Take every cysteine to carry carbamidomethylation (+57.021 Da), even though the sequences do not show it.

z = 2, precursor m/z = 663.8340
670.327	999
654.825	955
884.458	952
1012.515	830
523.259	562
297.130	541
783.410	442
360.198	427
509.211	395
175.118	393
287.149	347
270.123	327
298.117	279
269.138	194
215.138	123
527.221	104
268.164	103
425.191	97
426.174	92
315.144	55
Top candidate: QWQTLFYGQR
Match confidence: secure, 99%
Other possibilities: n/a
PTMs: none; Elemental formula: C62H87N17O16; Calculated monoisotopic mass: 1325.6517 Da; Share of listed intensity explained: 88%; Precursor neutral mass: 1325.653 Da; Order not fixed by the main ion series: Q1-W2, G8-Q9
Matched peaks: 175.118 is y1, 215.138 is int TL, 287.149 is a2, 297.130 is b2-18, 298.117 is b2-17, 315.144 is b2, 360.198 is y3, 425.191 is b3-18, 426.174 is b3-17, 523.259 is y4, 527.221 is b4-17, 654.825 is prec-18^2, 670.327 is y5, 783.410 is y6, 884.458 is y7, 1012.515 is y8

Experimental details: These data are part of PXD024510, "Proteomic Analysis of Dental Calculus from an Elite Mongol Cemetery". Dental calculus demineralised and proteins extracted by SP3 modified for calculus, trypsin digestion; nanoLC on C18 HSS T3 column, Q Exactive or Q Exactive HF, data-dependent top-12 HCD. The sample: organism: Homo sapiens; material: dental calculus (archaeological); extract: SP3 protein extraction, trypsin digest. Digested with trypsin.